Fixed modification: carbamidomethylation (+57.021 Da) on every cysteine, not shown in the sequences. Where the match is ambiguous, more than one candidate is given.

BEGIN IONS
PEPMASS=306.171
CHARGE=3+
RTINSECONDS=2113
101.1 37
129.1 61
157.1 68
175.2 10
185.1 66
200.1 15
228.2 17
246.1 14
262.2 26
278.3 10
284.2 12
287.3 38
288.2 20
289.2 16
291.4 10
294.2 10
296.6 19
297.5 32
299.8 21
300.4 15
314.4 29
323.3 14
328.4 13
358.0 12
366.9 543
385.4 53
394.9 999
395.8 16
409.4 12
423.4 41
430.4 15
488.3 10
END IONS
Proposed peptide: IAEDIIDK
Assignment confidence: 0.70
Lower-ranked matches: GAYHLLSR [0.15]
Observed mass: 915.491 Da
Interpreted peaks for the first candidate:
129.1	y1-H2O
157.1	a2
185.1	b2
262.2	y2
314.4	b3
366.9	y6++

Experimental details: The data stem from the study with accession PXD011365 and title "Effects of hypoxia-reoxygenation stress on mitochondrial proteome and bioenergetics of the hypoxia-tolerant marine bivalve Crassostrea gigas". Source species: Magallana gigas. Conditions of this sample: material: gill mitochondria; extract: phosphoprotein-enriched mitochondrial proteins. The digest was prepared with trypsin. Fragmented using CID. Fragment masses are of low resolution, good to about 0.5 m/z.